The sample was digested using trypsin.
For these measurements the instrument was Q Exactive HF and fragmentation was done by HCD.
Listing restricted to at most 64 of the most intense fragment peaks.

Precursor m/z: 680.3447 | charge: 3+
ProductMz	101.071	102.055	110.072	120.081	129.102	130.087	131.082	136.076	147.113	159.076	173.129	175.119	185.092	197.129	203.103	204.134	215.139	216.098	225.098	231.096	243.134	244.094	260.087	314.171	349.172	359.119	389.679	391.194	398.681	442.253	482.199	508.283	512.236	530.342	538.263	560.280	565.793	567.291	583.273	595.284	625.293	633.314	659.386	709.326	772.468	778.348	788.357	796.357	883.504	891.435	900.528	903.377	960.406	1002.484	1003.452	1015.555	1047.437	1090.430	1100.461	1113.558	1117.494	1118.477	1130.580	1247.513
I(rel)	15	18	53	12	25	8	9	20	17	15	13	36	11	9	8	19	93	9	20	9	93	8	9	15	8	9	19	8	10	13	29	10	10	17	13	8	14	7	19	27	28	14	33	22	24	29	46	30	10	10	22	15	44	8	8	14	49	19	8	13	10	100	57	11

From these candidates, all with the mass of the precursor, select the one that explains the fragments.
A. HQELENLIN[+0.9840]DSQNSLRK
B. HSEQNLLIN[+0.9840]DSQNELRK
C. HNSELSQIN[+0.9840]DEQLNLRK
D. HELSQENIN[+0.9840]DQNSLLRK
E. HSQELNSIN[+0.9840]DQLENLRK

Option E: HSQELNSIN[+0.9840]DQLENLRK. Matched b and y fragment ions: 1 for A, 6 for B, 9 for C, 2 for D and 15 for E.

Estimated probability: 99%
Peak labels: 101.07 = imm(Q) | 102.06 = imm(E) | 110.07 = imm(H) | 129.10 = y1-18 | 130.09 = y1-17 | 147.11 = y1 | 225.10 = b2 | 359.12 = internal N[+0.9840]DQ | 389.68 = b7-18(2+) | 398.68 = b7(2+) | 442.25 = y7-17(2+) | 482.20 = b4 | 508.28 = y8(2+) | 530.34 = y4 | 565.79 = y9(2+) | 567.29 = a5 | 595.28 = b5 | 659.39 = y5 | 709.33 = b6 | 772.47 = y6 | 778.35 = b7-18 | 796.36 = b7 | 883.50 = y7-17 | 891.44 = b8-18 | 900.53 = y7 | 1015.56 = y8 | 1113.56 = y9-17 | 1130.58 = y9